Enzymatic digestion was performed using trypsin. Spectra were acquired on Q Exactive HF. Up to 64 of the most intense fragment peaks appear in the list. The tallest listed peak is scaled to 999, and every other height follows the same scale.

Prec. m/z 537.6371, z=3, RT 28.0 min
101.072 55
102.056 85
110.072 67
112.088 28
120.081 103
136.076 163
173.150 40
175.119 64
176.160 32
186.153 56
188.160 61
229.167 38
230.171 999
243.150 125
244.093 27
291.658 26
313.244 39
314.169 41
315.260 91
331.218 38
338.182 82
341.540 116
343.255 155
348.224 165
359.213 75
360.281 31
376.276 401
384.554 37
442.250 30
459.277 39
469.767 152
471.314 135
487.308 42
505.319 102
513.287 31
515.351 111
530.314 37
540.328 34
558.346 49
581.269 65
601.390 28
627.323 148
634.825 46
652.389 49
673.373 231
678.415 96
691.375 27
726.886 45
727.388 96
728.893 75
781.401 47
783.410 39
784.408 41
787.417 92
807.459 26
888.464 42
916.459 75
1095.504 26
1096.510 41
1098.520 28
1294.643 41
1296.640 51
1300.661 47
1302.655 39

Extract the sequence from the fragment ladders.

Precursor at m/z 537.6371 and 3+, hence neutral mass 1609.889 Da.

The b series goes from the N-terminus, and its starting value is a proton (1.007):
b1 343.255: +342.248 = L/I with the terminal +229.16
b2 471.314: +128.059 = Q
b3 558.346: +87.032 = S
b4 673.373: +115.027 = D
b5 787.417: +114.044 = N
b6 916.459: +129.042 = E
Beyond the last b ion, up to the whole peptide (MH+, less water): 676.43 = a gap of unknown composition

What the steps support is [TMT6plex]-LQSDNE[gap 676.43]; they leave the rest open. Any L could be I.

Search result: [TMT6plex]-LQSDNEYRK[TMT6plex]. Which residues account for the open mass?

YRK[TMT6plex] weighs 676.422, for the gap of 676.43.
Peptide mass: 1609.883 Da (calculated).

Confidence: secure, 99%
Peak annotations:
Imm-Q 101.072
Imm-E 102.056
Imm-R-NH3 112.088
Imm-Y 136.076
whole tag 230.171
a1 315.260
b1 343.255
y3++ 348.224
y1 376.276
y5++ 469.767
b2 471.314
y2-NH3 515.351
b3 558.346
y8++ 634.825
b4 673.373
y3-NH3 678.415
b5 787.417
y4-NH3 807.459
a6 888.464
b6 916.459